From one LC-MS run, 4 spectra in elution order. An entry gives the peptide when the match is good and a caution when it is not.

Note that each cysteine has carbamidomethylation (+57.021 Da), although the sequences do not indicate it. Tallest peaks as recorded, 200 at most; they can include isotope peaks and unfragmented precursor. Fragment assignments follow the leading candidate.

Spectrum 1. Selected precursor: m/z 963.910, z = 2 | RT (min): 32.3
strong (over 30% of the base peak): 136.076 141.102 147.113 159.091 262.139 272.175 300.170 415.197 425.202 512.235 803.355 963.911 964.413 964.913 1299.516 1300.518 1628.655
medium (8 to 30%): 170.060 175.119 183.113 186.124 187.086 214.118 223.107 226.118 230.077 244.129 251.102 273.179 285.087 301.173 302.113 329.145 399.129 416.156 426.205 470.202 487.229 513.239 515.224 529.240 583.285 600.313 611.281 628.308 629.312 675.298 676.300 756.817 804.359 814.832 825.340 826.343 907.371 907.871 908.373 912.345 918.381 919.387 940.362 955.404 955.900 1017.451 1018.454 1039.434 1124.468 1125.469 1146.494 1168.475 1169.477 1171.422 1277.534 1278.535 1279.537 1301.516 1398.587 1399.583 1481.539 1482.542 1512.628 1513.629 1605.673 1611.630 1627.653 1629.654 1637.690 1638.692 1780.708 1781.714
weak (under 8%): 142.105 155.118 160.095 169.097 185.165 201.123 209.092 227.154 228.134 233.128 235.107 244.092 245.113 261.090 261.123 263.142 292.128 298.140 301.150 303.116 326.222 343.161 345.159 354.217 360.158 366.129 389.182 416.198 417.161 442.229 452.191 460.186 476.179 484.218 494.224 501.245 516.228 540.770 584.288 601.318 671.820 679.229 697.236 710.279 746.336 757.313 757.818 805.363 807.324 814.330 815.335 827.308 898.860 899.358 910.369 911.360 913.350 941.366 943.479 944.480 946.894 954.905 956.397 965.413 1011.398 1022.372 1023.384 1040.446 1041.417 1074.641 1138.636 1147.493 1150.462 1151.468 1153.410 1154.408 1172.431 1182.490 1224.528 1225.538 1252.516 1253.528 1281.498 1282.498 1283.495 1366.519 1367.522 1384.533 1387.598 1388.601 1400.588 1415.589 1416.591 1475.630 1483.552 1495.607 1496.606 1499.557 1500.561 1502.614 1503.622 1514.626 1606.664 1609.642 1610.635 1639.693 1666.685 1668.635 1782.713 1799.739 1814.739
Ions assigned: 136.076 = immonium Y, 147.113 = y1, 159.091 = immonium W, 160.095 = immonium W iso1, 186.124 = internal NV-CO, 214.118 = internal NV, 230.077 = internal DN, 235.107 = internal AY, 244.092 = internal DGA, 244.129 = y2-H2O, 245.113 = y2-NH3, 251.102 = internal E[Cation:Na]V, 262.139 = y2, 263.142 = y2 iso1, 272.175 = a2, 273.179 = a2 iso1, 292.128 = internal GAY, 300.170 = b2, 301.173 = b2 iso1, 302.113 = internal WD, 303.116 = internal WD iso1, 329.145 = internal DNV, 343.161 = internal VDGA, 345.159 = internal NVM, 366.129 = internal E[Cation:Na]VD, 415.197 = b3, 416.156 = internal WDN, 416.198 = b3 iso1, 417.161 = internal WDN iso1, 425.202 = y3, 426.205 = y3 iso1, 460.186 = internal DNVM, 494.224 = y4-H2O, 501.245 = a4, 512.235 = y4, 513.239 = y4 iso1, 515.224 = internal WDNV, 516.228 = internal WDNV iso1, 529.240 = b4, 600.313 = a5, 601.318 = a5 iso1, 611.281 = b5-NH3, 628.308 = b5, 629.312 = b5 iso1, 675.298 = y5, 676.300 = y5 iso1, 746.336 = y6, 756.817 = y13++, 757.313 = y13++ iso1, 757.818 = y13++ iso2, 803.355 = y7, 804.359 = y7 iso1, 805.363 = y7 iso2, 814.330 = y14++, 814.832 = y14++ iso1, 815.335 = y14++ iso2, 898.860 = y15-NH3++, 899.358 = y15-NH3++ iso1, 907.371 = y15++, 907.871 = y15++ iso1, 908.373 = y15++ iso2, 910.369 = b7, 918.381 = y8, 919.387 = y8 iso1, 954.905 = precursor-H2O++, 955.404 = precursor-NH3++, 955.900 = precursor-NH3++ iso1, 956.397 = precursor-NH3++ iso2, 963.911 = precursor++, 964.413 = precursor++ iso1, 964.913 = precursor++ iso2, 965.413 = precursor++ iso3, 1017.451 = y9, 1018.454 = y9 iso1, 1124.468 = b9, 1125.469 = b9 iso1, 1150.462 = y10-H2O, 1151.468 = y10-H2O iso1, 1168.475 = y10, 1169.477 = y10 iso1, 1224.528 = a11, 1225.538 = a11 iso1, 1252.516 = b11, 1253.528 = b11 iso1, 1281.498 = y11-H2O, 1282.498 = y11-H2O iso1, 1283.495 = y11-H2O iso2, 1299.516 = y11, 1300.518 = y11 iso1, 1301.516 = y11 iso2, 1387.598 = a12, 1388.601 = a12 iso1, 1398.587 = y12, 1399.583 = y12 iso1, 1400.588 = y12 iso2, 1415.589 = b12, 1416.591 = b12 iso1, 1495.607 = y13-NH3, 1496.606 = y13-NH3 iso1, 1502.614 = b13, 1503.622 = b13 iso1, 1512.628 = y13, 1513.629 = y13 iso1, 1514.626 = y13 iso2, 1609.642 = y14-H2O, 1610.635 = y14-NH3, 1611.630 = y14-NH3 iso1, 1627.653 = y14, 1628.655 = y14 iso1, 1629.654 = y14 iso2, 1780.708 = b15, 1781.714 = b15 iso1, 1782.713 = b15 iso2
Suggested sequence: IWDNVMEVDGAYSYDK plus a sodium ion in place of a proton (+21.982 Da), site not determined - 0.90

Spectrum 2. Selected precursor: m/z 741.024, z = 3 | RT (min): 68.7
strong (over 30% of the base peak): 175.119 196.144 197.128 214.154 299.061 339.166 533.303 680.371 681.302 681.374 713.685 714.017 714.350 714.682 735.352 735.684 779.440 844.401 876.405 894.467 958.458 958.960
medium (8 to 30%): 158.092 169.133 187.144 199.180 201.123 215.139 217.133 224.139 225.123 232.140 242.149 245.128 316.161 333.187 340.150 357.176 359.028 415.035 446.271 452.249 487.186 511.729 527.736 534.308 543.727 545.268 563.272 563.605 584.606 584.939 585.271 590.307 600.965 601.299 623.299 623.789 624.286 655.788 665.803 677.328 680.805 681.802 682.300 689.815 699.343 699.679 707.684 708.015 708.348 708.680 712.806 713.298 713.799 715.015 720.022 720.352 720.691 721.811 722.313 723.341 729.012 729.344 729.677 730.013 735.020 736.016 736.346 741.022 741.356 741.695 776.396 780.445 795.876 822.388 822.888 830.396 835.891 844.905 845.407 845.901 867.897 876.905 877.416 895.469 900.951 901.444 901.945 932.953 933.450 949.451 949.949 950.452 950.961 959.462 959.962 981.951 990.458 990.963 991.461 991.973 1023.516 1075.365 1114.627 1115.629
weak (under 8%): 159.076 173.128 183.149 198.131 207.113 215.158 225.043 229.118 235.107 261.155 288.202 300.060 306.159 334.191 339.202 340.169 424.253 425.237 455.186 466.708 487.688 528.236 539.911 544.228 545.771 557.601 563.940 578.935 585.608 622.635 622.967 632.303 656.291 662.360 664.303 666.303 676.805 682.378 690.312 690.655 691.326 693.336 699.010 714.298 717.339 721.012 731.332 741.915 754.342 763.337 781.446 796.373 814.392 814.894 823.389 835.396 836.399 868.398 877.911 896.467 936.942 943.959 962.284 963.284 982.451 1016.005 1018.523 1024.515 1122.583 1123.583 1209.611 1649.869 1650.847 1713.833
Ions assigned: nothing assigned
Suggested sequence: not identified

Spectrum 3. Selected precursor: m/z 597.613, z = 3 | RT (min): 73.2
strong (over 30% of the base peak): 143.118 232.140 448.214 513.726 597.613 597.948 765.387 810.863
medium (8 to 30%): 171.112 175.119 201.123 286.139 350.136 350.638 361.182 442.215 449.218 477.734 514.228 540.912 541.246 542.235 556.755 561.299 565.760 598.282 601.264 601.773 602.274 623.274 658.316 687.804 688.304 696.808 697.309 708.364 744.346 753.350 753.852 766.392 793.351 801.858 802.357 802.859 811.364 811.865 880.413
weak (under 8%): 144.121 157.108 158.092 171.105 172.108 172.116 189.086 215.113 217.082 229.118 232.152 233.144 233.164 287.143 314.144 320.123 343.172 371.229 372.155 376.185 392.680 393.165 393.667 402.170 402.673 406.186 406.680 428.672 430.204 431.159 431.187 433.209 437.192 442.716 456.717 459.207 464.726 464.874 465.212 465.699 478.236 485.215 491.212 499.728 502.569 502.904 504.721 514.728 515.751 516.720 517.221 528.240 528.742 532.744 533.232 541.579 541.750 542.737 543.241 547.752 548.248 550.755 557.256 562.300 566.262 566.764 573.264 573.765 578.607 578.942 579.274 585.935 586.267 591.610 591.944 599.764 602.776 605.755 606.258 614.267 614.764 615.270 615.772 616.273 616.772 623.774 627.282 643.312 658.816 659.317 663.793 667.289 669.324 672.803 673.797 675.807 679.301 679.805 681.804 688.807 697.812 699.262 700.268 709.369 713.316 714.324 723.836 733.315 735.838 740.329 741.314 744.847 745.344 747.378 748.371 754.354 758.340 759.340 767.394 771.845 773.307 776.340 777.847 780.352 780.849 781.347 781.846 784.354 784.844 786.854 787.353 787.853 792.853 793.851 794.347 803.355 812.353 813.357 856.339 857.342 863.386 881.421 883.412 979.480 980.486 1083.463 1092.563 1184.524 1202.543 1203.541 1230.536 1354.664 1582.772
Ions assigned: 143.118 = a2, 144.121 = a2 iso1, 157.108 = y1-H2O, 158.092 = y1-NH3, 171.112 = b2, 172.116 = b2 iso1, 175.119 = y1, 189.086 = internal SE-CO, 201.123 = internal IS, 215.113 = y2-NH3, 217.082 = internal SE, 229.118 = internal ID, 232.140 = y2, 233.144 = y2 iso1, 286.139 = b3, 287.143 = b3 iso1, 320.123 = internal DGF, 343.172 = y3-H2O, 361.182 = y3, 376.185 = internal DIF, 430.204 = y4-H2O, 431.187 = y4-NH3, 433.209 = internal DGFI, 448.214 = y4, 449.218 = y4 iso1, 502.569 = y13+++, 502.904 = y13+++ iso1, 540.912 = y14+++, 541.246 = y14+++ iso1, 541.579 = y14+++ iso2, 561.299 = y5, 562.300 = y5 iso1, 578.607 = y15+++, 578.942 = y15+++ iso1, 591.610 = precursor-H2O+++, 591.944 = precursor-H2O+++ iso1, 597.613 = precursor+++, 597.948 = precursor+++ iso1, 598.282 = precursor+++ iso2, 614.267 = y11-H2O++, 614.764 = y11-NH3++, 615.270 = y11-NH3++ iso1, 623.274 = y11++, 623.774 = y11++ iso1, 687.804 = y12-H2O++, 688.304 = y12-H2O++ iso1, 688.807 = y12-H2O++ iso2, 696.808 = y12++, 697.309 = y12++ iso1, 697.812 = y12++ iso2, 699.262 = b6, 700.268 = b6 iso1, 708.364 = y6, 709.369 = y6 iso1, 744.346 = y13-H2O++, 744.847 = y13-H2O++ iso1, 745.344 = y13-H2O++ iso2, 747.378 = y7-H2O, 753.350 = y13++, 753.852 = y13++ iso1, 754.354 = y13++ iso2, 765.387 = y7, 766.392 = y7 iso1, 767.394 = y7 iso2, 784.354 = a7, 801.858 = y14-H2O++, 802.357 = y14-H2O++ iso1, 802.859 = y14-H2O++ iso2, 803.355 = y14-H2O++ iso3, 810.863 = y14++, 811.364 = y14++ iso1, 811.865 = y14++ iso2, 812.353 = b7, 813.357 = b7 iso1, 863.386 = y8-NH3, 880.413 = y8, 881.421 = y8 iso1, 979.480 = y9, 980.486 = y9 iso1, 1083.463 = b10, 1092.563 = y10, 1202.543 = a11, 1203.541 = a11 iso1, 1230.536 = b11
Suggested sequence: GIDIFDLVDGFISEGR with a calcium ion in place of two protons (+37.947 Da) (unlocalised) - 0.90

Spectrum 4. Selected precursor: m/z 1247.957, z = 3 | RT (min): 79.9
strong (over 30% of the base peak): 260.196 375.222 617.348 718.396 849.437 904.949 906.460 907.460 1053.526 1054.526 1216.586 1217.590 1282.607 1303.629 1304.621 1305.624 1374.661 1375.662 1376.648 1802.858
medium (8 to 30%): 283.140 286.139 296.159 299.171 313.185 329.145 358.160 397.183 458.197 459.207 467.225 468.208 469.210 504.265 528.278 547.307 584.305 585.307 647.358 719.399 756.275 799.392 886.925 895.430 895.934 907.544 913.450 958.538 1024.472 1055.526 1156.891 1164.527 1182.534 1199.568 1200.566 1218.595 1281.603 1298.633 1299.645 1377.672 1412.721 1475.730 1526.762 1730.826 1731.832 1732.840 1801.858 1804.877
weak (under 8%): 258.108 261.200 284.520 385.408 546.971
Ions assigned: 258.108 = internal EQ, 260.196 = y2, 261.200 = y2 iso1, 286.139 = internal LGD, 296.159 = b3-NH3, 299.171 = internal LNA, 313.185 = b3, 329.145 = internal DVN, 358.160 = internal LED, 375.222 = y3, 458.197 = internal NTNQ, 459.207 = internal TLED, 467.225 = b5-H2O, 468.208 = b5-NH3, 469.210 = internal ASYF, 504.265 = y4, 584.305 = b6, 585.307 = b6 iso1, 617.348 = y5, 718.396 = y6, 719.399 = y6 iso1, 799.392 = b8, 849.437 = y7, 895.430 = b9-H2O, 906.460 = y8, 907.460 = y8 iso1, 1024.472 = b10-NH3, 1053.526 = y9, 1054.526 = y9 iso1, 1055.526 = y9 iso2, 1182.534 = b12-NH3, 1199.568 = b12, 1200.566 = b12 iso1, 1216.586 = y10, 1217.590 = y10 iso1, 1218.595 = y10 iso2, 1281.603 = b13-NH3, 1282.607 = b13-NH3 iso1, 1298.633 = b13, 1299.645 = b13 iso1, 1303.629 = y11, 1304.621 = y11 iso1, 1305.624 = y11 iso2, 1374.661 = y12, 1375.662 = y12 iso1, 1730.826 = y15, 1731.832 = y15 iso1, 1732.840 = y15 iso2, 1801.858 = y16, 1802.858 = y16 iso1
Suggested sequence: QALGDVNTNQSAVLNAQTIAEQVASYFGMTLEDLK at M+2 - 0.90 / QALGDVNTNQSAVLN[Deamidated]AQTIAEQVASYFGMTLEDLK at M+1 - 0.05
A deamidated peptide is hard to tell from a heavier isotope of the unmodified one.

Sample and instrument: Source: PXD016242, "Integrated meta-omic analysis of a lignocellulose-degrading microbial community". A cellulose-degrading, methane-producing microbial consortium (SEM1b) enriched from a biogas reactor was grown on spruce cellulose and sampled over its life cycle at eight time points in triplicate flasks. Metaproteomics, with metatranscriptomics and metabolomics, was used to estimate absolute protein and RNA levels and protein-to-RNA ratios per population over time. Sample conditions: organism: SEM1b microbial consortium (Ruminiclostridium thermocellum, Coprothermobacter proteolyticus, Methanothermobacter thermautotrophicus and others); material: cells from culture; medium: spruce cellulose medium; time: 18 h. The proteins underwent trypsin digestion. The measurements used Q Exactive as the mass spectrometer and HCD for fragmentation.